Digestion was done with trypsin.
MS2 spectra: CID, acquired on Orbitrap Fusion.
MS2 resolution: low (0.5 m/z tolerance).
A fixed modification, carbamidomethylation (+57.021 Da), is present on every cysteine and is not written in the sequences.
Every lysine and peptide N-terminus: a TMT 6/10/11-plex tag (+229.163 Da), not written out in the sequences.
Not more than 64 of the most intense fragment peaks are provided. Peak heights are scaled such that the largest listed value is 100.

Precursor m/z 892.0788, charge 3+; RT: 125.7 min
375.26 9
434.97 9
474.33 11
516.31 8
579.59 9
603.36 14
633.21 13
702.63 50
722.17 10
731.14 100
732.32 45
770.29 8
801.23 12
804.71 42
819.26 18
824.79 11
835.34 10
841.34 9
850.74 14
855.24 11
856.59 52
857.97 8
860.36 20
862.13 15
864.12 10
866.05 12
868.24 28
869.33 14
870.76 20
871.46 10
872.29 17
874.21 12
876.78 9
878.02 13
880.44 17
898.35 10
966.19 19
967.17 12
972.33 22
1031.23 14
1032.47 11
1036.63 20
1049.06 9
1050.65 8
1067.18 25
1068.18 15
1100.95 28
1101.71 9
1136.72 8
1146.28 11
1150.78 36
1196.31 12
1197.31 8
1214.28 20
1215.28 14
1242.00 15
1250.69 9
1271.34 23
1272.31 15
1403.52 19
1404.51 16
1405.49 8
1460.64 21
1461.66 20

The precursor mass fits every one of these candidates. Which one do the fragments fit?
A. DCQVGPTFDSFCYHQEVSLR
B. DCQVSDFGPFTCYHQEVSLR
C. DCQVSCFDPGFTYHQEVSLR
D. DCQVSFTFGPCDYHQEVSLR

D, namely DCQVSFTFGPCDYHQEVSLR. Matches among the b and y ions: 15 for A, 17 for B, 17 for C and 25 for D.

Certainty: almost certain
Peak assignments: 375.26 y3, 516.31 y8^2+, 633.21 b3, 702.63 y11^2+, 731.14 y6, 732.32 y6 13C, 801.23 b5-H2O, 804.71 y13^2+, 819.26 b5, 868.24 y7, 869.33 y7 13C, 966.19 b6, 967.17 b6 13C, 972.33 b14^2+ or y16^2+, 1031.23 y8, 1036.63 b15^2+, 1067.18 b7, 1068.18 b7 13C, 1100.95 b16^2+, 1146.28 y9, 1150.78 b17^2+, 1196.31 b8-H2O, 1197.31 b8-H2O 13C, 1214.28 b8, 1215.28 b8 13C, 1250.69 b19^2+, 1271.34 b9, 1272.31 b9 13C, 1403.52 y11, 1404.51 y11 13C, 1460.64 y12, 1461.66 y12 13C